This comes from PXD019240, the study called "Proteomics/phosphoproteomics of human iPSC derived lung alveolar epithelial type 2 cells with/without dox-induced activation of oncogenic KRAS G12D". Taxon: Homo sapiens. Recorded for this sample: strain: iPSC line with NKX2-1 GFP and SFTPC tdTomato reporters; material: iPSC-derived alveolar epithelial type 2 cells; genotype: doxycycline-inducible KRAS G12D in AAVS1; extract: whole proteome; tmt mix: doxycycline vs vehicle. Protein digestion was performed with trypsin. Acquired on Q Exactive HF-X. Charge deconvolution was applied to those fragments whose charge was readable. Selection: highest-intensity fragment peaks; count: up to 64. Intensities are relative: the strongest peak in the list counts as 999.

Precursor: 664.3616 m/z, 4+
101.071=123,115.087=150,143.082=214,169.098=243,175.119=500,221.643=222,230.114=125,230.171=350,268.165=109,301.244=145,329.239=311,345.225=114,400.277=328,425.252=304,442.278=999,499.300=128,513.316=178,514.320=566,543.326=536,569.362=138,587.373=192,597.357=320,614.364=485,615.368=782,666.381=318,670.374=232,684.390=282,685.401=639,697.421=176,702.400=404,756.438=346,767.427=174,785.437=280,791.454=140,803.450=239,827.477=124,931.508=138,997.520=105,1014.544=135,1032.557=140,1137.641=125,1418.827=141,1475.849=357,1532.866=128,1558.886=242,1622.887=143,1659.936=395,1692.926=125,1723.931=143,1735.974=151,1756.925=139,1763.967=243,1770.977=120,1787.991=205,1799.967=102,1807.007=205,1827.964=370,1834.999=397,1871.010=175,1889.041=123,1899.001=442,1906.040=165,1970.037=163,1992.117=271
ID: (tmt)-VANTSTQTM(ox)GPR(me2)PAAAAAAATPAVR (confidence 85%); or none of these (confidence 15%)
Formula: C109[13C]4H193N34[15N]O36S
Mass error: +0.0 ppm
Explained intensity: 85%
Protein match: Polyadenylate-binding protein 1 (PABPC1, P11940)
Taxon: Homo sapiens
Fragment matches: {"Imm-Q": 101.071, "internal AA-CO": 115.087, "internal AA": 143.082, "internal PA": 169.098, "y1": 175.119, "y4 2+": 221.643, "internal TQ": 230.114, "tag ion": 230.171, "internal PAV": 268.165, "a1": 301.244, "b1": 329.239, "y3": 345.225, "b2": 400.277, "y4-NH3": 425.252, "y4": 442.278, "b3": 514.320, "y5": 543.326, "a4": 587.373, "b4-H2O": 597.357, "y6": 614.364, "b4": 615.368, "b5-H2O": 684.390, "y7": 685.401, "b5": 702.400, "y8": 756.438, "b6-H2O": 785.437, "b6": 803.450, "y9": 827.477, "b7": 931.508, "b8-H2O": 1014.544, "b8": 1032.557, "y13": 1137.641, "y15": 1418.827, "y16": 1475.849, "y17-CH4SO": 1558.886, "y17": 1622.887, "y18-CH4SO": 1659.936, "b15-CH4SO": 1692.926, "y18": 1723.931, "b15": 1756.925, "b16-CH4SO": 1763.967, "y19-CH4SO": 1787.991, "a16": 1799.967, "b16": 1827.964, "b17-CH4SO": 1834.999, "a17": 1871.010, "y20-CH4SO": 1889.041, "b17": 1899.001, "b18-CH4SO": 1906.040, "b18": 1970.037}